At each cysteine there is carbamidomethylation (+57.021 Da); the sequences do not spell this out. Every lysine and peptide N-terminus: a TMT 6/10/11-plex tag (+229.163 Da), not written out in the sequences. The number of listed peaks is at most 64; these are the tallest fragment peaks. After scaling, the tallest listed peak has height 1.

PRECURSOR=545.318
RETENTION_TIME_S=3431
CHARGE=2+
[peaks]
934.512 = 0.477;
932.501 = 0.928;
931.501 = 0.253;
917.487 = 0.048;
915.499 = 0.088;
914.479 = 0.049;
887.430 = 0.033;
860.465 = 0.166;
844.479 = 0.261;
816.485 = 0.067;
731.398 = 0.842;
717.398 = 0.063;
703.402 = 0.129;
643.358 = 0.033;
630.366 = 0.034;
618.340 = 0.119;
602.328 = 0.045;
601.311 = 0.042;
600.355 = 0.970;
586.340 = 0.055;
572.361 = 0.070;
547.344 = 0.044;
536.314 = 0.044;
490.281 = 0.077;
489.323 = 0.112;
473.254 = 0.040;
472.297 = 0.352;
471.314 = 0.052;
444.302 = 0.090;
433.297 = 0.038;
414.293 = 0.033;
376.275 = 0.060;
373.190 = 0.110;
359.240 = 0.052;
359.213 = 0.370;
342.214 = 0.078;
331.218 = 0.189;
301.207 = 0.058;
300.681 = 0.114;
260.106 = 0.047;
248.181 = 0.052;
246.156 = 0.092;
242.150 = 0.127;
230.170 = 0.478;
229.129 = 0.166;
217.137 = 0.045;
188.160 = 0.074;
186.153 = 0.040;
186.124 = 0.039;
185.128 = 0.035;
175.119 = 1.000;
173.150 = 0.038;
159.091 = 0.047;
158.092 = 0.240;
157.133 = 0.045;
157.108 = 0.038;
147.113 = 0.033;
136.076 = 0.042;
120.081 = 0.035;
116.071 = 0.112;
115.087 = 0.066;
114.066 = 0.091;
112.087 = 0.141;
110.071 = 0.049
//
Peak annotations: 175.119: y1; 246.156: y2; 359.240: y3; 490.281: y4; 618.340: y5; 359.213: b1; 472.297: b2; 600.355: b3; 731.398: b4; 844.479: b5; 157.108: y1-H2O; 158.092: y1-NH3; 229.129: y2-NH3; 342.214: y3-NH3; 473.254: y4-NH3; 601.311: y5-NH3; 331.218: a1; 444.302: a2; 572.361: a3; 703.402: a4; 816.485: a5; 536.314: precursor-H2O++; 157.133: internal-LA-CO; 185.128: internal-LA; 242.150: internal-IQ; 260.106: internal-QM; 373.190: internal-IQM; 112.087: imm R-NH3; 230.170: tag ion
Possible peptides:
1. EIQMLAR	very high
Modifications: only the fixed ones; Monoisotopic mass: 1088.6215 Da

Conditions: This one is from Homo sapiens. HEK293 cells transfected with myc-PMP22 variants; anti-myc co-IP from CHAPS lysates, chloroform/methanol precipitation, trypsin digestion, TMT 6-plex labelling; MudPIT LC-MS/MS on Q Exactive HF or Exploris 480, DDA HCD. Conditions of this sample: strain: HEK293; material: cell lysate; treatment: anti-myc co-immunoprecipitation (PMP22 bait); extract: anti-myc immunoprecipitate; method: TMT 6-plex, MudPIT LC-MS/MS. Digestion: trypsin. Dissociation method: HCD.